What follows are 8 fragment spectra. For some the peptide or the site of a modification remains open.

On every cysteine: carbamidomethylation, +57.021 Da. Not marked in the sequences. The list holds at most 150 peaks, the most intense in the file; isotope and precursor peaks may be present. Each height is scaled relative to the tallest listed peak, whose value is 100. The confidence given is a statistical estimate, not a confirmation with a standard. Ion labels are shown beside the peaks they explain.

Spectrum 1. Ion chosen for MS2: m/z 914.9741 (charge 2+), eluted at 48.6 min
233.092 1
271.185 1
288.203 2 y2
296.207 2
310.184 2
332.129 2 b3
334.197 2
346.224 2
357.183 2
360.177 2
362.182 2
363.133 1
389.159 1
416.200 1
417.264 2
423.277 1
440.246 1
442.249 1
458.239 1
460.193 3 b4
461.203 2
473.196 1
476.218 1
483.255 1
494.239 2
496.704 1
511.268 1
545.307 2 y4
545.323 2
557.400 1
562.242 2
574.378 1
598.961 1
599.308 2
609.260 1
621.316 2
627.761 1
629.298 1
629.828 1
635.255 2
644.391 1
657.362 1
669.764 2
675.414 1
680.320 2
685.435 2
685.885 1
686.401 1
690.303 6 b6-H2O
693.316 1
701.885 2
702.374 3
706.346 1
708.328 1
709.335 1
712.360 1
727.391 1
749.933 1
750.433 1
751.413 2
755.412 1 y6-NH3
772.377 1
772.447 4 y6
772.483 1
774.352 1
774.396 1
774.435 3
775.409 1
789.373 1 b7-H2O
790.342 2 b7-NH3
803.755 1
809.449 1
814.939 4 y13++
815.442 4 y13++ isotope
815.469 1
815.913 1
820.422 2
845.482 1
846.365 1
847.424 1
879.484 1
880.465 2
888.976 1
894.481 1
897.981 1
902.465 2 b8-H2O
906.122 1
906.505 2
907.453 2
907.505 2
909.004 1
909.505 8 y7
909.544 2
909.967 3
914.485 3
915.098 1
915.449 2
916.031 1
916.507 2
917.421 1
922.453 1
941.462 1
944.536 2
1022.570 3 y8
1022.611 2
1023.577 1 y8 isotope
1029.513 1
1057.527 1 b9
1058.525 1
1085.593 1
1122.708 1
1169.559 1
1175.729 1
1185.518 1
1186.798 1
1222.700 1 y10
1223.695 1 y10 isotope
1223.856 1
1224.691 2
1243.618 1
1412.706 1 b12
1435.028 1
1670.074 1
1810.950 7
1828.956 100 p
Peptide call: AEMQFTVLHQVQELR
Posterior probability: 90%
Other candidates: nothing close

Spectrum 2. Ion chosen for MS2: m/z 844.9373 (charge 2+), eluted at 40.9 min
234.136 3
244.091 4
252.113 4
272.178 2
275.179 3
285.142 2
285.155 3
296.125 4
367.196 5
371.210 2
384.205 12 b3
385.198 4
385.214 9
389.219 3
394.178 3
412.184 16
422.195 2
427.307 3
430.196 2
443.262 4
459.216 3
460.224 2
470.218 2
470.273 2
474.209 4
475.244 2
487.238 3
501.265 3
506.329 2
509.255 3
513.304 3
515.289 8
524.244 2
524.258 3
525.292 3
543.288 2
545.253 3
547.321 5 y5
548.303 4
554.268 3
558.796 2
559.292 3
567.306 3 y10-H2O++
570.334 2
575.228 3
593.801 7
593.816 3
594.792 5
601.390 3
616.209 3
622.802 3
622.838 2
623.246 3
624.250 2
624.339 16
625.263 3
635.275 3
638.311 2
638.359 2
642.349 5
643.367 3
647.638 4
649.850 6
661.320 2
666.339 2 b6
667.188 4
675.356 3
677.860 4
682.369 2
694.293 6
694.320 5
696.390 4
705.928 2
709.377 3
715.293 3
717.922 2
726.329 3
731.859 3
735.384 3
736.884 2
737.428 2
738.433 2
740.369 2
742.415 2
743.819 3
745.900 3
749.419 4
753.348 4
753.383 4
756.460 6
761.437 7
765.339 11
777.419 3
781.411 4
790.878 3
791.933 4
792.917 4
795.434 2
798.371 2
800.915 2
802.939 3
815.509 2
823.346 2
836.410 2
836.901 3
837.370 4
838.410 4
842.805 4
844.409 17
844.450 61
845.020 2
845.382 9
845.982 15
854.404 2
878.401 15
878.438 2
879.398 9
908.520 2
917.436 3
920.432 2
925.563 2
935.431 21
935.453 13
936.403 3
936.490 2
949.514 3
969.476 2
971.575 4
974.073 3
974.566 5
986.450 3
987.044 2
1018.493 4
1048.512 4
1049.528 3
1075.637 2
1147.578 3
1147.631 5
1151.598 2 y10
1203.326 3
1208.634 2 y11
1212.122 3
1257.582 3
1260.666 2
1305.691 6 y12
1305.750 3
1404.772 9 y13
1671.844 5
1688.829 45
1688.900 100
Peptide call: HFVPGQYVDVTGITR
Posterior probability: 60%
Other candidates: nothing close

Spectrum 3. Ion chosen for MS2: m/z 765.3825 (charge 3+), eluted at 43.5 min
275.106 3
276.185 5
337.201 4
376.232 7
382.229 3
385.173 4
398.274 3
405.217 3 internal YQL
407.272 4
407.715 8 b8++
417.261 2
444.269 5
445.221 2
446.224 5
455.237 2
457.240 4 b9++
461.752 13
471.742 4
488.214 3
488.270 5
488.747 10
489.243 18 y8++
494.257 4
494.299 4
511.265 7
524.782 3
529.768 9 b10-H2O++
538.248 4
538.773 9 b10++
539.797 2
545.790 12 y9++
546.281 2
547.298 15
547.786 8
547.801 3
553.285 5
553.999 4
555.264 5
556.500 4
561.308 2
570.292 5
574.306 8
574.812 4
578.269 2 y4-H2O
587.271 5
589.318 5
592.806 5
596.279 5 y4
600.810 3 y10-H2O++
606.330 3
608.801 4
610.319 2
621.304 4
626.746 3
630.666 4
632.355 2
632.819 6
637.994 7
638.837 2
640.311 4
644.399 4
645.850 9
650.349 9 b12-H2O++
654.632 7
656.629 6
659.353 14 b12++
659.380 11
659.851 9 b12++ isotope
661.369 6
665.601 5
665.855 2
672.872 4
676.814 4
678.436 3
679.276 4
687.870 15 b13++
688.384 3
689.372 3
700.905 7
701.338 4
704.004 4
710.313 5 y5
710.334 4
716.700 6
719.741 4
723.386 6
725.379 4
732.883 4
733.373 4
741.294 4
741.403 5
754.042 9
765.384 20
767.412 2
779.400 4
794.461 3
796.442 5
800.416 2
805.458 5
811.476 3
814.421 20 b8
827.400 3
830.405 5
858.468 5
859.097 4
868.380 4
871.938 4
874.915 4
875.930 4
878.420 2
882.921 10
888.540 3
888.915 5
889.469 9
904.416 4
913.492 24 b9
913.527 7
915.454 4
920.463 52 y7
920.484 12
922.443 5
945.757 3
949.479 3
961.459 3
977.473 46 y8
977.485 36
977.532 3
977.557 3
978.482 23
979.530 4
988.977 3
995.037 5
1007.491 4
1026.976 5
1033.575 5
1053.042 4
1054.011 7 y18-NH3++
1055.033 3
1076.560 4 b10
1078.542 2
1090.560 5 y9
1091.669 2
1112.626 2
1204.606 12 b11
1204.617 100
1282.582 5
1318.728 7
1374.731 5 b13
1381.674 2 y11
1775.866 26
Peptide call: LGRTGAEEVYQLGPLNEYER
Posterior probability: 90%
Other candidates: nothing close

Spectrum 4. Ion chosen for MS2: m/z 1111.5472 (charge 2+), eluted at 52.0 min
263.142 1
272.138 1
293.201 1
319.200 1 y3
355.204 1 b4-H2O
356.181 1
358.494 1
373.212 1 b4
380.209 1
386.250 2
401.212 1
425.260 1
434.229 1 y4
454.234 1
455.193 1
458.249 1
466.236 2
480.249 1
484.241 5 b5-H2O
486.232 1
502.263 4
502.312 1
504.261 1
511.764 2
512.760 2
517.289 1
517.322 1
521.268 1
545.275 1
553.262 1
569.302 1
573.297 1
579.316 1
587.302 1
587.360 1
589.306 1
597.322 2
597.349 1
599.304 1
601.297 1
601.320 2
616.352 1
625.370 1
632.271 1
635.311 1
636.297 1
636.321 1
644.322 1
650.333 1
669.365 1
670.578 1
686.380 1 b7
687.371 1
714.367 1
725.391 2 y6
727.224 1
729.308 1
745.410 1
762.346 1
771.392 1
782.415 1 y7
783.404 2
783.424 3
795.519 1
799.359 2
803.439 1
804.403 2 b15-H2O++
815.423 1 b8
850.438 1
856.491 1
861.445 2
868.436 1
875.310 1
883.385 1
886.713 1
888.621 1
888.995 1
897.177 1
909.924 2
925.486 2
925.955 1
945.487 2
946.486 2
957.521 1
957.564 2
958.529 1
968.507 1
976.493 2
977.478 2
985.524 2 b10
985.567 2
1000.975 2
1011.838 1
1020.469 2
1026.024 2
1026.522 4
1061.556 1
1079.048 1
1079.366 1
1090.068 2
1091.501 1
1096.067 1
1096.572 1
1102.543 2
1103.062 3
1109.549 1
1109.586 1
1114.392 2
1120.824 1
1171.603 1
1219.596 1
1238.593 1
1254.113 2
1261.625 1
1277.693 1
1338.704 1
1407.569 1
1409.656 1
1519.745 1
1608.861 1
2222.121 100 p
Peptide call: TAVTELAEAVEYYGKYDTAK
Posterior probability: 90%
Other candidates: nothing close

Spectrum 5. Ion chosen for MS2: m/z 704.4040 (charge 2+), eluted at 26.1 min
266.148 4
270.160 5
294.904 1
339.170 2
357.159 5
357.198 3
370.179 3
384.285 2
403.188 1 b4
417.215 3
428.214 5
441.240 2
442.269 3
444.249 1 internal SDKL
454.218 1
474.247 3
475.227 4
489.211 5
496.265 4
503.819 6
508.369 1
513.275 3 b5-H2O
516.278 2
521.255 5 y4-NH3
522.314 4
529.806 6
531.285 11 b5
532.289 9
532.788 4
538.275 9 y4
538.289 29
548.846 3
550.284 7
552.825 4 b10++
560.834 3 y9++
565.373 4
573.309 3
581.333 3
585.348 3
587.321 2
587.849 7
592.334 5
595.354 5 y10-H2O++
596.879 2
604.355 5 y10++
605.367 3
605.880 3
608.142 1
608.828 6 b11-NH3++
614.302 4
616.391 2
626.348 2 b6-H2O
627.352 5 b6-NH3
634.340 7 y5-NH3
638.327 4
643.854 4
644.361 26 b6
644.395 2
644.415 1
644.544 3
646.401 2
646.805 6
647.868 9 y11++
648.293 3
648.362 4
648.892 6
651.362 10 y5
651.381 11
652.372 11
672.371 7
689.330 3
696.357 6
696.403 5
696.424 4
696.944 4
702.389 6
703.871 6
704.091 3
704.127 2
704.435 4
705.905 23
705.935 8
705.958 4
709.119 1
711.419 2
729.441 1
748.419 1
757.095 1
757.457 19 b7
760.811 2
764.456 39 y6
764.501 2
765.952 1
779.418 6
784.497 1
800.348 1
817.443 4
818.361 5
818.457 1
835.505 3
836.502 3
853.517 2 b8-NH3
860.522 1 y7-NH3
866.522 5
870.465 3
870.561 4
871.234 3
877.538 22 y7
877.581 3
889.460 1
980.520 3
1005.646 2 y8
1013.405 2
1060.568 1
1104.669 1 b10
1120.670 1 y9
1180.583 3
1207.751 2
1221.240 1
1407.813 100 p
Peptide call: ISSDKLIIPHER
Posterior probability: 99%
Other candidates: nothing close

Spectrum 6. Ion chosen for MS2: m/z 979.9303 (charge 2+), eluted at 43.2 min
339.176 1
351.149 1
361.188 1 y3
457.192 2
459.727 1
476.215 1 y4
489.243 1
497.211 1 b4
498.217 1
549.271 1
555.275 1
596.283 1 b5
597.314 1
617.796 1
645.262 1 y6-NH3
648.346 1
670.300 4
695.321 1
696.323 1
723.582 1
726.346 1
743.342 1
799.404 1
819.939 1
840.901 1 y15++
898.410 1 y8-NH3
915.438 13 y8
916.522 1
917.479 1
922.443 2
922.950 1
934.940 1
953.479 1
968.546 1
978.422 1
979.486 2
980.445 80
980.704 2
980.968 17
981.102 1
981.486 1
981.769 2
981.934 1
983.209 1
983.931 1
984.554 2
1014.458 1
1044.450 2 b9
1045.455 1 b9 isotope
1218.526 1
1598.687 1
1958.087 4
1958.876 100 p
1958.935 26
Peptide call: DYAFVEFGDPRDADDAR
Posterior probability: 90%
Other candidates: nothing close

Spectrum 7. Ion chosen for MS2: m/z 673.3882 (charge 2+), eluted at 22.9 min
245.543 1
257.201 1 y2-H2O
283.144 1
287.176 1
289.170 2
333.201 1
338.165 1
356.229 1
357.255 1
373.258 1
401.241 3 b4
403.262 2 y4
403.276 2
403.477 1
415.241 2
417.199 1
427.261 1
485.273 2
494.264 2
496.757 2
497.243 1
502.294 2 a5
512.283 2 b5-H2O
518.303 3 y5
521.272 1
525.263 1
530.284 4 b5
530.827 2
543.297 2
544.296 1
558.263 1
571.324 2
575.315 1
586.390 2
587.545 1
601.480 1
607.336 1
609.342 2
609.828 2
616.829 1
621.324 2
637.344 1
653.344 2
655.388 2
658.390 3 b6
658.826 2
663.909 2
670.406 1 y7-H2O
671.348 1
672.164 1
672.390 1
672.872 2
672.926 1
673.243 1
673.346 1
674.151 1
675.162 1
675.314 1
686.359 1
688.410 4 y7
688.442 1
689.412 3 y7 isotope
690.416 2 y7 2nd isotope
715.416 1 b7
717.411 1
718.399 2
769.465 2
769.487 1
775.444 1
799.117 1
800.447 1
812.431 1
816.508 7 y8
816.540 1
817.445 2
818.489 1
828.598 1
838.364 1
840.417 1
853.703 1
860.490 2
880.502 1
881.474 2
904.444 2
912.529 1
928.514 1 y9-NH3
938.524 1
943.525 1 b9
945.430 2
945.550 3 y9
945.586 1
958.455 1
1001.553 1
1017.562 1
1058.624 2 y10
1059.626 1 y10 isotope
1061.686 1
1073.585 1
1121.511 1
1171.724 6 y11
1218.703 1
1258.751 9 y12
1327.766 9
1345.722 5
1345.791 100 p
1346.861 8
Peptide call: SSLLEKGLDGAKK
Posterior probability: 99%
Other candidates: nothing close

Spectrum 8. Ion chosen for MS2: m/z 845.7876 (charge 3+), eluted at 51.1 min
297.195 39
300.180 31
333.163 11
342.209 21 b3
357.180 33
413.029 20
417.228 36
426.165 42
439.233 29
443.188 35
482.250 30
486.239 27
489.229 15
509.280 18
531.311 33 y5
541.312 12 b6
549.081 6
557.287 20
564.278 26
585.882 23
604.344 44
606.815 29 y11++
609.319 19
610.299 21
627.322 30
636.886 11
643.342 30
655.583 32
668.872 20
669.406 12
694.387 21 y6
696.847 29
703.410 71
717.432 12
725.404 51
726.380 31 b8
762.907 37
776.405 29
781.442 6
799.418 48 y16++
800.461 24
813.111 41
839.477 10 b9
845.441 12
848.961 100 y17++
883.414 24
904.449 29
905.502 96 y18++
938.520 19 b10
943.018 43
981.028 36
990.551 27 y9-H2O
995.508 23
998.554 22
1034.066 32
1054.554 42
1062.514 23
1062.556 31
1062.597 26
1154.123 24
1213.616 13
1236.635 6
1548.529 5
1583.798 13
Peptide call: VIEAGANALVAGSAVFGAKDYAEAIK
Posterior probability: 90%
Other candidates: nothing close

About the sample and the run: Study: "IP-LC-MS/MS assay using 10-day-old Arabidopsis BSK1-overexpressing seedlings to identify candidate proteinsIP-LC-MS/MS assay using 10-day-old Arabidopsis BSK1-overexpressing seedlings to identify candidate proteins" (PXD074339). Material from Arabidopsis thaliana was analysed. Sample details: material: seedlings; time: 10 days; extract: anti-GFP immunoprecipitation. The proteins were cleaved with trypsin. Fragment spectra were generated by CID and measured on timsTOF Pro.